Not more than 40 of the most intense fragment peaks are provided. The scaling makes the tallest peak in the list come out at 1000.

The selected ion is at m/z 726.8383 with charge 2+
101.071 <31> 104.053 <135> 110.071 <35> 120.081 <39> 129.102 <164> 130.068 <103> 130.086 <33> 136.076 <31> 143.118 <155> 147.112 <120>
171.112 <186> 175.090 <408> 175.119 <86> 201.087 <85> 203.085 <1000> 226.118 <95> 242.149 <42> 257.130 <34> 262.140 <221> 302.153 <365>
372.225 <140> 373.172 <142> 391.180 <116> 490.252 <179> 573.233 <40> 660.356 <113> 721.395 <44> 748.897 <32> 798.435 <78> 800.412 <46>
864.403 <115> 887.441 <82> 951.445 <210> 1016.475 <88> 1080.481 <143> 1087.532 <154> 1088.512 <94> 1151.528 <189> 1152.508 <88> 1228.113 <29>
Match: MAVAESGM(ox)GIVEDK
Probability: 0.99
Could also be: none
PTMs: oxidation on M8; Monoisotopic mass: 1451.6636 Da; Error: -1.1 ppm; Bond coverage: 9 of 13; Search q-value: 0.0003; Order taken from the database: M1-A2, S6-M8, G9-I10
Peak identities:
  147.11 y1
  262.14 y2
  391.18 y3
  490.25 y4
  660.36 y6
  951.45 y9
  1080.48 y10
  1151.53 y11
  203.09 b2
  302.15 b3
  129.10 y1-H2O
  130.09 y1-NH3
  373.17 y3-H2O
  800.41 y8-CH4SO
  887.44 y9-CH4SO
  1087.53 y11-CH4SO
  175.09 a2
  143.12 int AV-CO
  171.11 int AV
  201.09 int AE
  242.15 int AVA
  104.05 immonium M

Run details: The sample material stems from Salmonella enterica subsp. enterica serovar Cerro. Experimental condition: strain: Cerro 87; material: cell lysate pull-down; medium: LB; treatment: PT-modified DNA probe B12 pull-down. Digestion was done with trypsin. Mass spectrometer: Q Exactive.